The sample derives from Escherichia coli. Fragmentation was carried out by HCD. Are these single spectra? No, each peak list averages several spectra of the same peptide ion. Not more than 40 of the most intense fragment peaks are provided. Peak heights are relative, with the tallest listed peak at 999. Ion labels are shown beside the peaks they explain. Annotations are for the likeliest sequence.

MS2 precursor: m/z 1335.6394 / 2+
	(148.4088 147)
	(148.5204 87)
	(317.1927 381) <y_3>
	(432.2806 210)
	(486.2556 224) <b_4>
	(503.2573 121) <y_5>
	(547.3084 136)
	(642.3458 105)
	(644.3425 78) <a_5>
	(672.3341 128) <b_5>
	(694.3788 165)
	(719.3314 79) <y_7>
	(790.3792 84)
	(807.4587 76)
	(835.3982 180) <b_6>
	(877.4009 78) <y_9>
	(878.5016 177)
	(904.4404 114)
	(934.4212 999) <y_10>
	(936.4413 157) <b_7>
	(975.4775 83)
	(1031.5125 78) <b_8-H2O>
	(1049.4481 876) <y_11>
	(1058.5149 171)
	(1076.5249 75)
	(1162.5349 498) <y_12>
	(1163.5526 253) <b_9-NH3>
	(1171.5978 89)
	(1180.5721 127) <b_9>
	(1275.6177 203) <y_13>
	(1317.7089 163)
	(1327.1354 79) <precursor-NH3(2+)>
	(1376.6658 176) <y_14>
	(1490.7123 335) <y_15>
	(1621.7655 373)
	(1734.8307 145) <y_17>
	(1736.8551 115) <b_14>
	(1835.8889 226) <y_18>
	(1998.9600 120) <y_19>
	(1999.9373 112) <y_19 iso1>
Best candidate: IEKDWYTLMNTIIN[Deamidated]GSASEADAAR (0.99)
Elemental formula: C115H180N30O41S
Bond coverage: 14 of 23
Protein's organism: Escherichia coli